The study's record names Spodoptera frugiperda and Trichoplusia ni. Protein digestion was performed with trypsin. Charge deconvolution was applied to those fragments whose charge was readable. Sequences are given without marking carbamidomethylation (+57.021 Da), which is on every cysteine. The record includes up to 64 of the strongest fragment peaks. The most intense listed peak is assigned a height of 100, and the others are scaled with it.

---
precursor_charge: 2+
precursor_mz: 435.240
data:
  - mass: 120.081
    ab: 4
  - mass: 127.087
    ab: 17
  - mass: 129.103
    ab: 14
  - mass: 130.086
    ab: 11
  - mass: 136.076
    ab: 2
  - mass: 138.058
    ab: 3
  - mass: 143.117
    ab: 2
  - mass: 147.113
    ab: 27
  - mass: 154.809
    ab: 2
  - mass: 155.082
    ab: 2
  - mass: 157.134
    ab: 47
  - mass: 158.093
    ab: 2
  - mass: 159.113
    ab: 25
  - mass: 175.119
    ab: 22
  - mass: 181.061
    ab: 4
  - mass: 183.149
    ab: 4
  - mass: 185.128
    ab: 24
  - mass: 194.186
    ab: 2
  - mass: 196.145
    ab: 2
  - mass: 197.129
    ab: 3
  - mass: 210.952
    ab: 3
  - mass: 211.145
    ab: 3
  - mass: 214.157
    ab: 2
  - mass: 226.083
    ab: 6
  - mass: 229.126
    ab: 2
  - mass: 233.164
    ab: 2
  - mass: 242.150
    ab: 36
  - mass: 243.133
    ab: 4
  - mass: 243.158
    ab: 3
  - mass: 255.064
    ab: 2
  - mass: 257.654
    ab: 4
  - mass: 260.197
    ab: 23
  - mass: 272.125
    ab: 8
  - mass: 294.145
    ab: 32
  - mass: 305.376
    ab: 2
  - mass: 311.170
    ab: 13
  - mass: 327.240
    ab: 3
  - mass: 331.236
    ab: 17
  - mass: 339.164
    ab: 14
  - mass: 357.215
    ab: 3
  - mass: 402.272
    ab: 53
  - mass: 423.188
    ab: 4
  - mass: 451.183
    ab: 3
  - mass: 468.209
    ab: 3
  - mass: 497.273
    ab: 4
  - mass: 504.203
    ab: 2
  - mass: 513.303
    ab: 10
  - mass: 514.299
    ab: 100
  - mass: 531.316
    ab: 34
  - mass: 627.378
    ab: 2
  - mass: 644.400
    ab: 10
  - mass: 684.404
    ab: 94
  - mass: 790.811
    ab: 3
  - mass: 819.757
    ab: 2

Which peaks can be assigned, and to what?
147.113 (y1) | 260.197 (y2) | 331.236 (y3) | 402.272 (y4) | 531.316 (y5) | 644.400 (y6) | 226.083 (b2) | 339.164 (b3) | 468.209 (b4) | 129.103 (y1-H2O) | 130.086 (y1-NH3) | 513.303 (y5-H2O) | 627.378 (y6-NH3) | 451.183 (b4-NH3) | 311.170 (a3) | 272.125 (internal-EAA)

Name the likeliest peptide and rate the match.
(-17.03)-QNLEAALK
Estimated confidence: 0.99

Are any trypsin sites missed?
Missed cleavages: none.